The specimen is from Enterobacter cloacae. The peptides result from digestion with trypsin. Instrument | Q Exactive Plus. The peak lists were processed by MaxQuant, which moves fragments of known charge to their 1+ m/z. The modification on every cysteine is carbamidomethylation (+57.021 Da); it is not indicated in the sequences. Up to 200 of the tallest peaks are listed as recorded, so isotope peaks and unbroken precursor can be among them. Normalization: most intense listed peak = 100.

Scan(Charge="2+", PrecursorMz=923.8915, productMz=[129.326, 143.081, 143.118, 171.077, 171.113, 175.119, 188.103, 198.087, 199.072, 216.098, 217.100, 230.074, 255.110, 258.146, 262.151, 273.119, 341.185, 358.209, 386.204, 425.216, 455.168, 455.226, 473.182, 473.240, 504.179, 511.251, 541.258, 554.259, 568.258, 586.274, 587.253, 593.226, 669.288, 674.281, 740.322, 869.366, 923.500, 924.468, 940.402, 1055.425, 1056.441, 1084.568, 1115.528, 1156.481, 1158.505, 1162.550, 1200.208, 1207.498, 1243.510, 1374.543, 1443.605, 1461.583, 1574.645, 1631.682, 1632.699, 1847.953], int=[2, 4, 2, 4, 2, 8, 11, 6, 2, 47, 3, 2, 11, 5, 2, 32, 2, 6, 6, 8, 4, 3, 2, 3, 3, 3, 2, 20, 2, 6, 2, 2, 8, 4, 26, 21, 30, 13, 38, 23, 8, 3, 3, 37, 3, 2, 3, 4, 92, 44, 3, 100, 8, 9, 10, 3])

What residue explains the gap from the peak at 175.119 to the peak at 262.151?
The separation is 87.032, consistent with serine (S) at residue mass 87.032.

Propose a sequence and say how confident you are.
NTGLSMSTDAEADEYSR, near certain

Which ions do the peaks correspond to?
175.12 y(1); 262.15 y(2); 425.22 y(3); 554.26 y(4); 669.29 y(5); 740.32 y(6); 869.37 y(7); 940.40 y(8); 1055.43 y(9); 1156.48 y(10); 1243.51 y(11); 1374.54 y(12); 1461.58 y(13); 1631.68 y(15); 216.10 b(2); 273.12 b(3); 386.20 b(4); 473.24 b(5); 198.09 b(2)-H2O; 199.07 b(2)-NH3; 255.11 b(3)-H2O; 455.23 b(5)-H2O; 586.27 b(6)-H2O; 587.25 b(6)-NH3; 674.28 b(7)-NH3; 188.10 a(2); 358.21 a(4); 143.12 int. GL-CO; 171.11 int. GL; 258.15 int. GLS; 217.10 b(2) isotope; 1056.44 y(9) isotope; 1632.70 y(15) isotope

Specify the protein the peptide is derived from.
PF03932 family protein CutC (cutC, A0A0M9I6K0), residues 223 to 239.

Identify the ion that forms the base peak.
The ion observed at m/z 1461.583 is y(13). It represents the last 13 residues (SMSTDAEADEYSR), charge 1+.